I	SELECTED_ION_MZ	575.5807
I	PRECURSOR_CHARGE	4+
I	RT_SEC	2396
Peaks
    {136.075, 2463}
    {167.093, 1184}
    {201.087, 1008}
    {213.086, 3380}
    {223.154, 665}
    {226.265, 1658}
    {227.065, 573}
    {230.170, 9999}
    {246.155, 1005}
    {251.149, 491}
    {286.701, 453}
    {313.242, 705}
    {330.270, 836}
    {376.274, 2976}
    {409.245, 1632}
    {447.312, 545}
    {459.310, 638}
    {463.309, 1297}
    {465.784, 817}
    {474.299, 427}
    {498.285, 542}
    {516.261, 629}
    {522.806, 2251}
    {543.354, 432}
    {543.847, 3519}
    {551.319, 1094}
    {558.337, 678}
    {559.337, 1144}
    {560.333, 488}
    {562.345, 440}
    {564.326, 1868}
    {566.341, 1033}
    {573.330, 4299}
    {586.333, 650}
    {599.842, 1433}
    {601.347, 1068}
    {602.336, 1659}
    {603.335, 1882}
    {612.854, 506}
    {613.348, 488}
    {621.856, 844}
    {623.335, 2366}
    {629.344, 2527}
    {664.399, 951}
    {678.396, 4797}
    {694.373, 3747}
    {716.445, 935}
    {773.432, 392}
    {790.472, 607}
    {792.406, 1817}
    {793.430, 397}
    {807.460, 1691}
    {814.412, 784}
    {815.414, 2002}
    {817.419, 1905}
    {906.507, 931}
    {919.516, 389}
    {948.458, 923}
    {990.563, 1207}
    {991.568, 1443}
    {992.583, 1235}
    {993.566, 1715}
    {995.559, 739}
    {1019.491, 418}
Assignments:
223.154 y2-H2O^2+
230.170 intact tag
376.274 y1
409.245 b3^2+
463.309 y2
465.784 b4^2+
498.285 b9^3+
522.806 b5^2+
564.326 b6-H2O^2+
573.330 b6^2+
612.854 b7-H2O^2+
613.348 b7-NH3^2+
621.856 b7^2+
623.335 y3
678.396 b8^2+
694.373 y4
807.460 y5
Possible sequences: {"(+229.16)-DK(+229.16)DLNTPLHLAC(+57.02)SK(+229.16)": "high"}
Mods: a TMT 6/10/11-plex tag on the N-terminus, a TMT 6/10/11-plex tag on K2, carbamidomethylation on C12 and a TMT 6/10/11-plex tag on K14
Calculated mass: 2298.2974 Da
Mass error: -1.6 ppm
Intensity explained: 44%
Bond coverage: 11 of 13
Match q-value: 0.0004
Protein's organism: Homo sapiens
Measured neutral mass: 2298.294 Da

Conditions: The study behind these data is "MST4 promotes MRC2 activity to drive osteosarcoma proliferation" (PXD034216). The sample was taken from Homo sapiens. The enzyme used for digestion was trypsin. Setup: Orbitrap Fusion, HCD.